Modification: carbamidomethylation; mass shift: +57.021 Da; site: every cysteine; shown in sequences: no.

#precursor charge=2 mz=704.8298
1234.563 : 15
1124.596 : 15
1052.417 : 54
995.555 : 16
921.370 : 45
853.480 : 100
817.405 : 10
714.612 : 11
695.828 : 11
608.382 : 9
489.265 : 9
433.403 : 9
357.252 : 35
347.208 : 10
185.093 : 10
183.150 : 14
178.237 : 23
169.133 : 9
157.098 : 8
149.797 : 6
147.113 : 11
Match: QNRDDYEMPLK
Confidence: very likely
PTMs: none | Calculated mass: 1407.6453 Da | Mass error: -0.2 ppm | Explained intensity: 36% | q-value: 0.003 | Neutral mass: 1407.645 Da | Residues whose order the peaks leave open: Q1-E7, P9-L10
Identified fragments: y1 147.113 | y3 357.252 | precursor-H2O++ 695.828 | b7 921.370 | b8 1052.417

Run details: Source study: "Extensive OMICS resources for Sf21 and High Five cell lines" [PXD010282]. Species in the dataset: Spodoptera frugiperda and Trichoplusia ni. Experimental condition: strain: High Five; material: cells; extract: tryptic peptides, high pH reversed-phase prefractionated; method: MaxQuant Andromeda peak list, HCD FTMS. Digestion: trypsin. Processing: isotope clusters collapsed and converted to charge 1; other peaks left as measured.